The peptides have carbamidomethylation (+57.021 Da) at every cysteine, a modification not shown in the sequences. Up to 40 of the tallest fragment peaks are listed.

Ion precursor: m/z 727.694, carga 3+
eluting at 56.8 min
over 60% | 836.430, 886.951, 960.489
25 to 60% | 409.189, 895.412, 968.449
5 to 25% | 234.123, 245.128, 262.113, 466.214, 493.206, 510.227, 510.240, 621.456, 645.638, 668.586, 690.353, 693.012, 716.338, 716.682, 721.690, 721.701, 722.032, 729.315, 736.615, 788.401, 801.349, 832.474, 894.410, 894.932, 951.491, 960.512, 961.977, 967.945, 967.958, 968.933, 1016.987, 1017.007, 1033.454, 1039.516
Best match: NFFTPYQSDHIWLTNLGK
Estimated confidence: 0.60
Measured neutral mass: 2180.060 Da
What each peak is: 836.430 = y14++, 886.951 = y15++, 960.489 = y16++, 409.189 = b3+, 510.240 = b4+, 951.491 = y16-H2O++, 493.206 = b4-NH3+, 234.123 = a2+, 721.690 = precursor-H2O+++, 722.032 = precursor-NH3+++

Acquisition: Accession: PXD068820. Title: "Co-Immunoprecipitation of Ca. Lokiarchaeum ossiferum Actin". Sample from Candidatus Lokiarchaeum ossiferum. Sample details: material: formaldehyde-crosslinked cell lysate; treatment: IgG beads (control); extract: immunoprecipitation, on-bead digest. Protease: trypsin. For these measurements the instrument was timsTOF HT.